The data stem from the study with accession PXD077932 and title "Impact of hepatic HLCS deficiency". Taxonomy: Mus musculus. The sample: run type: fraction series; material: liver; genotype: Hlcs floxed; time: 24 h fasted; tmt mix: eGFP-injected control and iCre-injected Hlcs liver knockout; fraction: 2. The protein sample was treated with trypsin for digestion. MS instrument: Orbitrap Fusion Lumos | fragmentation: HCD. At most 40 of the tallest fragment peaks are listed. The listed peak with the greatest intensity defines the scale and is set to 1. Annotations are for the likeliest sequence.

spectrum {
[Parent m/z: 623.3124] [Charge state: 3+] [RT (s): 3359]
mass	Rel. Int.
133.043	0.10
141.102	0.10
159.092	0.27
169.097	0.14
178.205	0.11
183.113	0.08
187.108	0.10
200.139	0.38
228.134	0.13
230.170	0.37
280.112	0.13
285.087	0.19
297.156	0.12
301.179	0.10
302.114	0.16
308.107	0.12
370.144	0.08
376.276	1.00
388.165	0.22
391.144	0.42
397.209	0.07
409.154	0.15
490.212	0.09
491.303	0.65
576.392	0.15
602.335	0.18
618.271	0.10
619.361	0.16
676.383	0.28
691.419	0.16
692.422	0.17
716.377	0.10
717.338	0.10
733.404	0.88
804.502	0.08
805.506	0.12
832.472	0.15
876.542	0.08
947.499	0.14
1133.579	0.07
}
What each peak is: y1 +K[TMT6plex] = 376.276, y2 +D = 491.303, y3 +Q = 619.361, y4 +G = 676.383, y5 +G = 733.404, y6 +V = 832.472, y7 +D = 947.499, y8 +W = 1133.579, b2 +NI = 228.134, b3 +C[Carbamidomethyl] = 388.165, y3-NH3 = 602.335, y3-H2O^2 = 301.179, y5-NH3 = 716.377, b5-H2O = 618.271, b6-H2O = 717.338, a2 = 200.139, internal-C[Carbamidomethyl]F-CO = 280.112, internal-WD = 302.114, internal-C[Carbamidomethyl]F = 308.107, internal-C[Carbamidomethyl]FT-H2O = 391.144, internal-C[Carbamidomethyl]FT = 409.154, imm(C(cam)) = 133.043, imm(W) = 159.092, cleaved tag = 230.170
Top candidate: NIC[Carbamidomethyl]FTVWDVGGQDK[TMT6plex] [99%]
Mods: carbamidomethylation on C3 and a TMT 6/10/11-plex tag on K14
Elemental formula: C80[13C]4H127N20[15N]O25S
Precursor mass error: +0.9 ppm
Cleavages seen: 10 of 13
Measured neutral mass: 1866.915 Da
Order taken from the database: N1-I2, F4-V6